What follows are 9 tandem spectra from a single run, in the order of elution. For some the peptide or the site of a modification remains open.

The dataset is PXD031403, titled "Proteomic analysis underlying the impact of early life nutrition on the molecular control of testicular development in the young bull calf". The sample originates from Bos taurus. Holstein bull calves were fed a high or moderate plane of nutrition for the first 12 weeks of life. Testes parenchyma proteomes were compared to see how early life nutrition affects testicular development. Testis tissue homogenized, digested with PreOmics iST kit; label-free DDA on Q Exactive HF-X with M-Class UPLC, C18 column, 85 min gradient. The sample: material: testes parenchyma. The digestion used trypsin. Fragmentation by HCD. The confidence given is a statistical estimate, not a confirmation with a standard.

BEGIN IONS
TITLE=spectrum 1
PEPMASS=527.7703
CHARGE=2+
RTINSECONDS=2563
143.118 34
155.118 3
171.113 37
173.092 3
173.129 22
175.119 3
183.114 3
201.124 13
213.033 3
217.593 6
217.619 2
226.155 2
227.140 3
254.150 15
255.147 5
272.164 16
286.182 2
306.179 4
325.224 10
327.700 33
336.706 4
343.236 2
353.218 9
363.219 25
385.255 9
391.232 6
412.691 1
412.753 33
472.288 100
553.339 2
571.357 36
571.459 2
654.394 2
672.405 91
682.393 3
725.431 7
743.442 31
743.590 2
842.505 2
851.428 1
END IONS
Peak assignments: nothing assigned
Ranked matches: no confident match

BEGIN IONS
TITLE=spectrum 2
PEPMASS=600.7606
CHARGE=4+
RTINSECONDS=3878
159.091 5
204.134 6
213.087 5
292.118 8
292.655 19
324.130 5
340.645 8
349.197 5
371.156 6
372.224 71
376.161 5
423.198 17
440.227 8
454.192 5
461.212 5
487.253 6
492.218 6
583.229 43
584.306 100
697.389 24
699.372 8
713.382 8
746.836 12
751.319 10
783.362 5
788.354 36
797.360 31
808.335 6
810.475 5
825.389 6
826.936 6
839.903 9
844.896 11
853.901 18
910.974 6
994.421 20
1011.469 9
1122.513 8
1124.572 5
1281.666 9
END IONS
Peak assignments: nothing assigned
Ranked matches: no reliable match

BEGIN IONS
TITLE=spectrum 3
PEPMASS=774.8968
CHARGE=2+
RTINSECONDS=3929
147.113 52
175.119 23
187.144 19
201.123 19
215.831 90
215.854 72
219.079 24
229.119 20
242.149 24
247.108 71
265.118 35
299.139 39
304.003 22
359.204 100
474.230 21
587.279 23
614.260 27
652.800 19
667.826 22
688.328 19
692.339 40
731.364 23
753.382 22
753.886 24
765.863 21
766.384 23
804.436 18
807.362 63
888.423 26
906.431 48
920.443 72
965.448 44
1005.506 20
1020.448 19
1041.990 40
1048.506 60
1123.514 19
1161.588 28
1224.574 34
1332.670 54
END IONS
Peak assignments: nothing assigned
Ranked matches: none found
A peptide near this m/z would explain some peaks: AM(+15.99)GNLQIDFADPSR/2 at m/z 775.87, with y(1) 175.119, b(2) 219.079, y(3) 359.204, y(4) 474.230, y(6) 692.339, y(7) 807.362, y(8) 920.443, y(9) 1048.506, y(10) 1161.588

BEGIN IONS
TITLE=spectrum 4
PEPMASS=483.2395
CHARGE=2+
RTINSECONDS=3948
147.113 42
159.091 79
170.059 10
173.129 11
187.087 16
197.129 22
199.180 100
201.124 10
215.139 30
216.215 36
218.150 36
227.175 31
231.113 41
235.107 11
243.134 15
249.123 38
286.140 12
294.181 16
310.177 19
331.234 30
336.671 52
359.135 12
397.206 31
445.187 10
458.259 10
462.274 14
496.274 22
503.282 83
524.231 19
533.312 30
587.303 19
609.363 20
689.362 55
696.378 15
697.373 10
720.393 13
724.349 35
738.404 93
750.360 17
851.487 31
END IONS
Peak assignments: {"147.113": "y(1) +K", "218.150": "y(2) +A", "331.234": "y(3) +I", "503.282": "y(5) +GD", "689.362": "y(6) +W", "201.124": "y(2)-NH3", "336.671": "y(6)-NH3²⁺", "445.187": "b(3)-H2O", "249.123": "a(2)", "286.140": "internal GDI", "359.135": "internal WGD", "159.091": "imm W"}
Ranked matches: {"EFWGDIAK": 0.90}
Precursor mass error: -1.0 ppm
Probably co-isolated: LLEIVSYK/2 at m/z 482.79, with b(2) 227.175, y(2) 310.177, y(3) 397.206, y(4) 496.274, y(5) 609.363, y(6) 738.404, y(7) 851.487

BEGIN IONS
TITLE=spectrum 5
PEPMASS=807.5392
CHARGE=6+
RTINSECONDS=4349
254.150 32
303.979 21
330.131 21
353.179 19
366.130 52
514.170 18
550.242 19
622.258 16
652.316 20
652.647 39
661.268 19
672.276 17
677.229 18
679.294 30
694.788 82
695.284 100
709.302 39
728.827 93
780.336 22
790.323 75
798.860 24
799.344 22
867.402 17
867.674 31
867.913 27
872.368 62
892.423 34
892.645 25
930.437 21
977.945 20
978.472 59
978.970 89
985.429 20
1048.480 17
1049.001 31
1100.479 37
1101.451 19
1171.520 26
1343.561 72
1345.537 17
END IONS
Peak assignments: nothing assigned
Ranked matches: none found

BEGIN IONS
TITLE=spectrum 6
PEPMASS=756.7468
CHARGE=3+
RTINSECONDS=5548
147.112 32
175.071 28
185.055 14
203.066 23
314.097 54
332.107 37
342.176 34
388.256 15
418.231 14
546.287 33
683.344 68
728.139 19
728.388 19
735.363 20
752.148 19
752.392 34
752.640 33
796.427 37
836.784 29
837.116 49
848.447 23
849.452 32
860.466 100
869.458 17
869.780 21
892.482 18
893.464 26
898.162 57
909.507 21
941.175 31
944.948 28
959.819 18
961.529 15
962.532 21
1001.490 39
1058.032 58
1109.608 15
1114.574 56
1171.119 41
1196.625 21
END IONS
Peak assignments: nothing assigned
Ranked matches: unassigned

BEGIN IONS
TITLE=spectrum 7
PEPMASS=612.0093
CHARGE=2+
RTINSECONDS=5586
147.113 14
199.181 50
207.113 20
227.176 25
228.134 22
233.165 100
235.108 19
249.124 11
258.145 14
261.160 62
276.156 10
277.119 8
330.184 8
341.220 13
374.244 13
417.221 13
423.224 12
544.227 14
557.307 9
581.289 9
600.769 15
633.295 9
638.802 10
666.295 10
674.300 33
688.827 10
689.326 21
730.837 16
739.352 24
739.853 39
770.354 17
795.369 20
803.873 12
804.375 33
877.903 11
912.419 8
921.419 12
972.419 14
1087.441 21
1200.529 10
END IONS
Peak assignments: nothing assigned
Ranked matches: unassigned
A peptide near this m/z would explain some peaks: ILFIFIDSDHTDNQR/3 at m/z 611.98, with b(2) 227.176, b(3) 374.244, y(3) 417.221, y(5) 633.295, y(6) 770.354, y(8) 972.419, y(9) 1087.441, y(10) 1200.529

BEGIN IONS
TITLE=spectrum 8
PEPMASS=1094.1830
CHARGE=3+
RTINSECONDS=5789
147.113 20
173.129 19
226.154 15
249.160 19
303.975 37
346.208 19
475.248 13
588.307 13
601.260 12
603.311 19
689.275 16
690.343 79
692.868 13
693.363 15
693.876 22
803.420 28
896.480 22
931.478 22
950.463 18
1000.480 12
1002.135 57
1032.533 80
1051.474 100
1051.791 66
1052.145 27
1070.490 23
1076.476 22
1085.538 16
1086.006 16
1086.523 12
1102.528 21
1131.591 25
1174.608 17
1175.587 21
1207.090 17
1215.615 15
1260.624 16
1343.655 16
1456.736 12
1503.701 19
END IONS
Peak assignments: nothing assigned
Ranked matches: unassigned

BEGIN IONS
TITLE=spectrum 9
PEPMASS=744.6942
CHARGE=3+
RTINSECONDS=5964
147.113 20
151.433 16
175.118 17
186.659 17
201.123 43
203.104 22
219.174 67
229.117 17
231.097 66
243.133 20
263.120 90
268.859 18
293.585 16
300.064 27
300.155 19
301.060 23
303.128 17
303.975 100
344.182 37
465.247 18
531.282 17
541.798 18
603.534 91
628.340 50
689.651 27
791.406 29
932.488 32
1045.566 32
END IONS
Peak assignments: nothing assigned
Ranked matches: unidentified